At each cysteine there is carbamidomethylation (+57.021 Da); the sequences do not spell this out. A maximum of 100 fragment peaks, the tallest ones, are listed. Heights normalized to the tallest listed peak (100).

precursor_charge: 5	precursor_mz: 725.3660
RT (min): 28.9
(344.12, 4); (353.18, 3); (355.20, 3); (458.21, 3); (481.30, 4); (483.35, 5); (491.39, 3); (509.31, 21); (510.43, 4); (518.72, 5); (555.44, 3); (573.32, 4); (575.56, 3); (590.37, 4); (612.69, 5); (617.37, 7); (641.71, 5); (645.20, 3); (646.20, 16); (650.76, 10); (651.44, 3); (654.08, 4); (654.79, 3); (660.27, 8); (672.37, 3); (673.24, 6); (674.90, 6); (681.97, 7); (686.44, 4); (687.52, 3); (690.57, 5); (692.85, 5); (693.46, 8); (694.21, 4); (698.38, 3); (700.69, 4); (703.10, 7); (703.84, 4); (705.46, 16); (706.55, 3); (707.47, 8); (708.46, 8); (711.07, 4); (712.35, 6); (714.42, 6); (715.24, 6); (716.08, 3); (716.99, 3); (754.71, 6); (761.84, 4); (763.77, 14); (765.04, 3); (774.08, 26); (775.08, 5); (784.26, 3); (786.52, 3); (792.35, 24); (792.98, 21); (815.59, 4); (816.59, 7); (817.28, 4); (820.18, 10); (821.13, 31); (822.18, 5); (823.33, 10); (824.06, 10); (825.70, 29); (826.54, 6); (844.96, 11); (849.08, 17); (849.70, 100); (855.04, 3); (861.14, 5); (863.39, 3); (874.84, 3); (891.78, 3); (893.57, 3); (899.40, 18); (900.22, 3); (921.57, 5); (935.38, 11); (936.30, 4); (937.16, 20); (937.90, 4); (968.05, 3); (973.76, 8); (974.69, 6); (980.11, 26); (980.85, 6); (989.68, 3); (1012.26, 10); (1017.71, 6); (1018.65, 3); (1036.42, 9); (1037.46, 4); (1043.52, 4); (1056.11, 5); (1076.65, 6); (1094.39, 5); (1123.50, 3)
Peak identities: {"590.37": "y(5)", "705.46": "y(6) +D", "820.18": "y(7) +D", "935.38": "y(8) +D", "1036.42": "y(9) +T", "774.08": "y(14) 2+", "823.33": "y(15) 2+ +V", "899.40": "y(25) 3+", "937.16": "y(26) 3+ +L", "980.11": "y(27) 3+ +E", "458.21": "b(4)", "686.44": "b(6) +DI", "1043.52": "b(9) +ELD", "825.70": "b(23) 3+", "706.55": "y(6) isotope", "936.30": "y(8) isotope", "1037.46": "y(9) isotope"}
ID: TKLDDIELDDNAKPANSHVALNVITDDDGTERK
Confidence in the match: 99%
Mods: none
Formula: C151H248N44O59
Calculated mass: 3621.7758 Da
Error: +4.9 ppm
Share of listed intensity explained: 25%
Bonds covered: 13 of 32
Source protein: Dye-decolorizing peroxidase (dyp, I6Y4U9)
Organism: Mycobacterium tuberculosis
Observed mass: 3621.794 Da
Order taken from the database: T1-D4, D5-I6, D10-H18, A20-V23, G29-K33

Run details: Material from Mycobacterium tuberculosis variant bovis BCG was analysed. Sample conditions: strain: BCG; material: membrane vesicles; extract: SDS-PAGE in-gel tryptic digest. Proteolysis: trypsin. The peptides were measured on LTQ Orbitrap Velos Pro. Fragments were measured at unit resolution, so match them within 0.5 m/z.